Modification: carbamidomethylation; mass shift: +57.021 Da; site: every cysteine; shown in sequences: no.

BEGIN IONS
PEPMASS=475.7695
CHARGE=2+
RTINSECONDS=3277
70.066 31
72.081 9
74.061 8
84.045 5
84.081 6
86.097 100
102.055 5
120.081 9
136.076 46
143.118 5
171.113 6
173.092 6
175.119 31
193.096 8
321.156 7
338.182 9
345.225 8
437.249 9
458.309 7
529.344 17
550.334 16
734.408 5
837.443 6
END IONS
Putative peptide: LGTELVYR
Conf.: 95%
Other contenders: IGTEIVYR, probability 5%
Leucine and isoleucine cannot be told apart here.
Modified residues: none
Chemical formula: C43H71N11O13
Theoretical neutral mass: 949.5233 Da
Precursor mass error: +1.2 ppm
Share of listed intensity explained: 73%
Backbone bonds with an ion: 6 of 7
Explained peaks (best match): imm(V) (72.081); imm(T) (74.061); imm(E-H2O) (84.045); imm(L/I) (86.097); imm(E) (102.055); imm(Y) (136.076); a2 (143.118); b2 (171.113); y1 (175.119); y2-NH3 (321.156); y2 (338.182); y3 (437.249); y4 (550.334); y7 (837.443)

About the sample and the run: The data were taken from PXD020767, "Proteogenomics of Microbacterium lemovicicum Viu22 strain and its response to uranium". Source species: Microbacterium sp. LEw-1055. Experimental condition: strain: Viu22. Digestion of the proteins employed trypsin. Data were collected on Q Exactive HF.